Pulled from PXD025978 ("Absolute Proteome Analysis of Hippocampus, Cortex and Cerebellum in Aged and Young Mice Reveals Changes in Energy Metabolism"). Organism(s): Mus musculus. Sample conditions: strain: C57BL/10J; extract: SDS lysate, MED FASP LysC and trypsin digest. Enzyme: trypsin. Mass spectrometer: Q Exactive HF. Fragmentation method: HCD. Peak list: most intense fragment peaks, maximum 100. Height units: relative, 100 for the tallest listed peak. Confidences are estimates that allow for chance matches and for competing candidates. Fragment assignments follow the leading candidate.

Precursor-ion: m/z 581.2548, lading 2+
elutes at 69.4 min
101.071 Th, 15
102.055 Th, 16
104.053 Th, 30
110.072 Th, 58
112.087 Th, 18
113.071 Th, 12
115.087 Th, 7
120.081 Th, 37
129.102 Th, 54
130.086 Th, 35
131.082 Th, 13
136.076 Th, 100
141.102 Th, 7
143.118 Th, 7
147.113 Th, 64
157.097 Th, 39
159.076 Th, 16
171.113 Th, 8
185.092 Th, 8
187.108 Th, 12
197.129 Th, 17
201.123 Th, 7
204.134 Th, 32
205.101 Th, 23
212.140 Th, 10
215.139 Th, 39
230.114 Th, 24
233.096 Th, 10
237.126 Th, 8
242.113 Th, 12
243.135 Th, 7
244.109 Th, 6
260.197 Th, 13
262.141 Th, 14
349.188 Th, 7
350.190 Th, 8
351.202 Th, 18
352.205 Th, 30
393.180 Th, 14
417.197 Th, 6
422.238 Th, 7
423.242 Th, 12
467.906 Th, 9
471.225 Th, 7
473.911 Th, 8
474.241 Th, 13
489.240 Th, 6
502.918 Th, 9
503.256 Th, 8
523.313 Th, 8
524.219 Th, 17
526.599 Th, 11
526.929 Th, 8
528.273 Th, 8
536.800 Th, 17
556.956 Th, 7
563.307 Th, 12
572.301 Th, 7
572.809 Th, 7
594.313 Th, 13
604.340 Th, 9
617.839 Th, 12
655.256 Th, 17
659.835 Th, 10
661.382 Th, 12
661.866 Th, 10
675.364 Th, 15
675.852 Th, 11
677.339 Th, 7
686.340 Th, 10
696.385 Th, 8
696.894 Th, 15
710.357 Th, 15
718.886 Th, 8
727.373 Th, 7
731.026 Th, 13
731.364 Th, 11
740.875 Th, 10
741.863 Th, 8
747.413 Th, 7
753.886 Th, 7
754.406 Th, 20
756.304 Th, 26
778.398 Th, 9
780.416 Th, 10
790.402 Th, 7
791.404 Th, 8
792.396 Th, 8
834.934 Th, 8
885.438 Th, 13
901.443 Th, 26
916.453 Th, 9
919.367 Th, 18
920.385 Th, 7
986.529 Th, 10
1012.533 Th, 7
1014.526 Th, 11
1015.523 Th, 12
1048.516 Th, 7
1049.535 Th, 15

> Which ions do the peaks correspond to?
a1: 102.055
immonium M: 104.053
y1-H2O: 129.102
y1-NH3: 130.086
immonium Y: 136.076
y1: 147.113
a2: 215.139
b2: 243.135
y2: 262.141
y3: 393.180
b4-H2O: 489.240
y4: 524.219
y5: 655.256
y6: 756.304
y7: 919.367

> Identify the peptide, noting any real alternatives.
ELYTMMMDK - confident, 99%

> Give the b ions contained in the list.
b2.